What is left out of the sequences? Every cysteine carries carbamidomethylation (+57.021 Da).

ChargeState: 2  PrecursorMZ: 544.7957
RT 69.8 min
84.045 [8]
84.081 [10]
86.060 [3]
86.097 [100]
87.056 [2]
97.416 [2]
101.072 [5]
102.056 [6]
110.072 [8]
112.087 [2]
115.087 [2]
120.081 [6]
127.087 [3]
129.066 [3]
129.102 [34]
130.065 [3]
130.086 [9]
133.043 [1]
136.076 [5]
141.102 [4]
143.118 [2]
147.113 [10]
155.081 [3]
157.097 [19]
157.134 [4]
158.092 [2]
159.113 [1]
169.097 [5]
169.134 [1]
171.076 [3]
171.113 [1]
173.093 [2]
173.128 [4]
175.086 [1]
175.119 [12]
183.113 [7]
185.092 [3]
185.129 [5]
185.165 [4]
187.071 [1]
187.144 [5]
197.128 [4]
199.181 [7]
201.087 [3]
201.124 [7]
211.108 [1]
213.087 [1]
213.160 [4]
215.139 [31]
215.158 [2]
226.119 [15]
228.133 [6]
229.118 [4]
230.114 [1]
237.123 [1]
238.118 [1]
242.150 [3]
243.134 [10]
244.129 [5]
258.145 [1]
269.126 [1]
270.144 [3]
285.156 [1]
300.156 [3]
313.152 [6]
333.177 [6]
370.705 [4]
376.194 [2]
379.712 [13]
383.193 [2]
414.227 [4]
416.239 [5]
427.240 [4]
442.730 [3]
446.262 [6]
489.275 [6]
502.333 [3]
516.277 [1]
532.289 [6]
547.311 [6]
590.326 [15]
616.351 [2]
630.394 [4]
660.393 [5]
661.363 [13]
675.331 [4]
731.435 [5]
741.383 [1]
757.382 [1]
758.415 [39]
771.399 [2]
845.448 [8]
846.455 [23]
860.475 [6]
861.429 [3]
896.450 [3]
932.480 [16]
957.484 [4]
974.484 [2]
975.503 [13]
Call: LEGELTLADK
Est. probability: 0.99
Mods: none; Formula: C47H81N11O18; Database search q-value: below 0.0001; Protein: AHNAK nucleoprotein 2 (Ahnak2, A0A7N9VR94); Species: Mus musculus; Stretches of unproven order: A8-D9
Fragment assignments: 84.05 (E-H2O immonium) | 84.08 (K-NH3 immonium) | 86.10 (L/I immonium) | 102.06 (E immonium) | 129.10 (y1-H2O) | 130.09 (y1-NH3) | 147.11 (y1) | 215.14 (a2) | 243.13 (b2) | 244.13 (y2-H2O) | 300.16 (b3) | 333.18 (y3) | 446.26 (y4) | 547.31 (y5) | 660.39 (y6) | 846.46 (y8) | 957.48 (y9-H2O) | 975.50 (y9)

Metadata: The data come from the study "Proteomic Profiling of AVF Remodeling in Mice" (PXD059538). Sample: Mus musculus. Saline-perfused IVC tissue flash-frozen, lysed in RIPA buffer, homogenized on ice, enzymatically digested; LC-MS/MS on Q Exactive HF. Sample conditions: material: inferior vena cava tissue; time: postoperative day 7. The protease used was trypsin. MS instrument: Q Exactive HF.